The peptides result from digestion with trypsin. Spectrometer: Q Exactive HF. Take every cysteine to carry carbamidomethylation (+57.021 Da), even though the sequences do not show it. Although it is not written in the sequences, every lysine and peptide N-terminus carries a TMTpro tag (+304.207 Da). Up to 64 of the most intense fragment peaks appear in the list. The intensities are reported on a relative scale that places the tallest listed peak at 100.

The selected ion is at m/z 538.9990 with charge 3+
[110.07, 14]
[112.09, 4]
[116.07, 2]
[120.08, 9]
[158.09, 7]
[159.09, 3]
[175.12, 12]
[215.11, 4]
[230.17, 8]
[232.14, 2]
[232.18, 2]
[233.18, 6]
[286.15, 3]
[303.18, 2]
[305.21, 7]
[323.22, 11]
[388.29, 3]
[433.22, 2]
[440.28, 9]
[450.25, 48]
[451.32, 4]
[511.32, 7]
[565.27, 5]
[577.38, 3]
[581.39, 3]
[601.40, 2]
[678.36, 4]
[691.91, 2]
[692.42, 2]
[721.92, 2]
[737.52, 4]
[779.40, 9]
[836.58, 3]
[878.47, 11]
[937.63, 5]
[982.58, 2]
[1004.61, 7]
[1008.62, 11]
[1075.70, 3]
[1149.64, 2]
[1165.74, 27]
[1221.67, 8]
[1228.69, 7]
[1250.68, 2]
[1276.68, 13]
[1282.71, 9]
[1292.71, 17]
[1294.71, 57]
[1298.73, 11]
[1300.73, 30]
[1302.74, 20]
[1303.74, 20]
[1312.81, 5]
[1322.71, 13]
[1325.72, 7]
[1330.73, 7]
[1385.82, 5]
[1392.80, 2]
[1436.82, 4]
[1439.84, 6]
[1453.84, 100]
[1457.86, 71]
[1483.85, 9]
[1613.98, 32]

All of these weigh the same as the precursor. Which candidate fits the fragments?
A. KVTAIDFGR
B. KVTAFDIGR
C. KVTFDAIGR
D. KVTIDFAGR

Candidate D, KVTIDFAGR. In terms of matched b and y ions, the counts are 9 for A, 9 for B, 9 for C and 14 for D.

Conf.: secure
Matched peaks: 112.09 = Imm-R-NH3; 120.08 = Imm-F; 158.09 = y1-NH3; 175.12 = y1; 215.11 = y2-NH3; 232.14 = y2; 286.15 = y3-NH3; 303.18 = y3; 305.21 = cleaved tag; 433.22 = y4-NH3; 450.25 = y4; 565.27 = y5; 678.36 = y6; 692.42 = b7^2; 737.52 = b1; 779.40 = y7; 836.58 = b2; 878.47 = y8; 937.63 = b3; 1165.74 = b5; 1312.81 = b6